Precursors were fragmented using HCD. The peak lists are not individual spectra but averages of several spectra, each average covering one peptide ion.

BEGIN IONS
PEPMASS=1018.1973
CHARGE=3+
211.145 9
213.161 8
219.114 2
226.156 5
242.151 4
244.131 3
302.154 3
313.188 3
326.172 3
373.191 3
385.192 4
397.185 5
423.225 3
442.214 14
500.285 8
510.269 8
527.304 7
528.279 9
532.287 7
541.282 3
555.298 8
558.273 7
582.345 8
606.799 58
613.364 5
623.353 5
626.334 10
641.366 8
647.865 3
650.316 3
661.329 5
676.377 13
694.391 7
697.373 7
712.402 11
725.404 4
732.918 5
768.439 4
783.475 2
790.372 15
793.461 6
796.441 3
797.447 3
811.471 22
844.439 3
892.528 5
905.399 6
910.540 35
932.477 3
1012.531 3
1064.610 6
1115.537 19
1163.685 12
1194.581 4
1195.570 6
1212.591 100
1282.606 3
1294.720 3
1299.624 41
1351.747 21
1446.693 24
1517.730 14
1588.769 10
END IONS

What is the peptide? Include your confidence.
SGVGGGILAVVPGVMGIAAFSPPLDEEGNSVR, probability 0.99

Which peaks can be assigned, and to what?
{"211.145": "internal PL", "219.114": "internal AF", "242.151": "internal GIA", "244.131": "b3", "302.154": "internal MGI", "313.188": "internal GIAA", "326.172": "internal PLD", "373.191": "internal MGIA", "385.192": "internal PGVM", "397.185": "b6-H2O", "423.225": "internal PPLD", "442.214": "internal PGVMG", "500.285": "a7", "510.269": "b7-H2O", "528.279": "b7", "532.287": "y5", "555.298": "internal PGVMGI", "558.273": "y10++", "606.799": "y11++", "613.364": "a8", "623.353": "b8-H2O", "641.366": "b8", "650.316": "y12++", "661.329": "y6", "694.391": "b9-H2O", "712.402": "b9", "783.475": "a10", "790.372": "y7", "793.461": "b10-H2O", "811.471": "b10", "892.528": "b11-H2O", "905.399": "y8", "910.540": "b11", "1012.531": "parent-NH3+++", "1064.610": "b13", "1115.537": "y10", "1163.685": "b14", "1194.581": "y11-H2O", "1195.570": "y11-NH3", "1212.591": "y11", "1282.606": "y12-NH3", "1294.720": "b15", "1299.624": "y12", "1351.747": "b16", "1446.693": "y13", "1517.730": "y14", "1588.769": "y15"}

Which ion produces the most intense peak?
Identity of m/z 1212.591: y11 - the last 11 residues (PPLDEEGNSVR), charge 1+.

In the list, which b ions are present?
b3, b7, b8, b9, b10, b11, b13, b14, b15 and b16.

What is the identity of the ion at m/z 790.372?
m/z 790.372 is identified as y7, representing the last 7 residues (EEGNSVR), charge 1+.

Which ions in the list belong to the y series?
y5, y6, y7, y8, y10, y11, y12, y13, y14 and y15.